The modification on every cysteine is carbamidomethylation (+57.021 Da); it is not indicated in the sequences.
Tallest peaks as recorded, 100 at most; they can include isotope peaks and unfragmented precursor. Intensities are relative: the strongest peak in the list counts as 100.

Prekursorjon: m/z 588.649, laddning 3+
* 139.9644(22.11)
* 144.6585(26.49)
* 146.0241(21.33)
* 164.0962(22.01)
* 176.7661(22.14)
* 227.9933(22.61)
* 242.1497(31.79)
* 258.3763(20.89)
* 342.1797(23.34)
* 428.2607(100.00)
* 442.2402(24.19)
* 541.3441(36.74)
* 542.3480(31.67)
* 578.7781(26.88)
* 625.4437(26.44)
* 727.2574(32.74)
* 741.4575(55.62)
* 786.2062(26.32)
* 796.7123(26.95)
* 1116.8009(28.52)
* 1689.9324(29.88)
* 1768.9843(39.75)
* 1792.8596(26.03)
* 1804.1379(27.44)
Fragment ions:
- b2, 242.1497
- y4, 428.2607
- y5, 541.3441
- y7, 741.4575
Possible peptides:
- IQYSSAMLESLLPGVR | 90%
Modified residues: none; Theoretical neutral mass: 1762.9288 Da; Explained intensity: 30%; Cleavages seen: 4 of 15; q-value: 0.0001; Protein: Aminopeptidase (NPEPPS, A0A671TTU8); Location: 613-628; Taxon: Sparus aurata; Order not fixed by the main ion series: I1-Q2, Y3-E9, S10-L11, P13-R16

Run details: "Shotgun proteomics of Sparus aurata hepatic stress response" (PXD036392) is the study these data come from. Source organism: Sparus aurata. The sample was digested using trypsin. For these measurements the instrument was Q Exactive.